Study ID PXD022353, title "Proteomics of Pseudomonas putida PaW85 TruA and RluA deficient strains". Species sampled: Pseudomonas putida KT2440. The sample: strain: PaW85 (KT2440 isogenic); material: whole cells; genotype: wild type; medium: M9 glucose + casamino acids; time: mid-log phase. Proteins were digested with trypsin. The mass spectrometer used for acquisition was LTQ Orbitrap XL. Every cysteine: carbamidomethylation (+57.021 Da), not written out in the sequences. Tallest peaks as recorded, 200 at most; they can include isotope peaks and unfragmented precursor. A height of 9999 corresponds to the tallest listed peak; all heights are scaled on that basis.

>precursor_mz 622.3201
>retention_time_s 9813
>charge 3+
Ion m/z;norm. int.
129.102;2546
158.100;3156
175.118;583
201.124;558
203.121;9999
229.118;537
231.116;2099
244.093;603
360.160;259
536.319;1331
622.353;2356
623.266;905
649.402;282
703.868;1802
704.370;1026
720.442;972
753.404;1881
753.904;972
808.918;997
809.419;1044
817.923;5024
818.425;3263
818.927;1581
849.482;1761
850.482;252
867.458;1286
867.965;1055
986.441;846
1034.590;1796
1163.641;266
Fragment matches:
- 175.118: y1
- 536.319: y4
- 649.402: y5
- 720.442: y6
- 849.482: y7
- 1034.590: y9
- 1163.641: y10
- 703.868: y12^2+
- 753.404: y13^2+
- 817.923: y14^2+
- 867.458: y15^2+
- 231.116: b2
- 360.160: b3
- 808.918: y14-18^2+
- 203.121: a2
- 201.124: VE-28 internal
- 229.118: VE internal
- 244.093: NE internal
- 704.370: y12^2+ iso1
- 753.904: y13^2+ iso1
- 809.419: y14-18^2+ iso1
- 818.425: y14^2+ iso1
- 818.927: y14^2+ iso2
- 850.482: y7 iso1
- 867.965: y15^2+ iso1
Matches:
#1 MVEVNEEGKEALTLFR (firm)
Modifications: none; Molecular formula: C81H133N21O27S; Theoretical neutral mass: 1863.9400 Da; Precursor mass error: -0.8 ppm; Intensity explained: 81%; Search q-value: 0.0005; Organism: Pseudomonas putida; Precursor neutral mass: 1863.938 Da; Residues the ladder does not order: N5-E6, G8-K9, T13-F15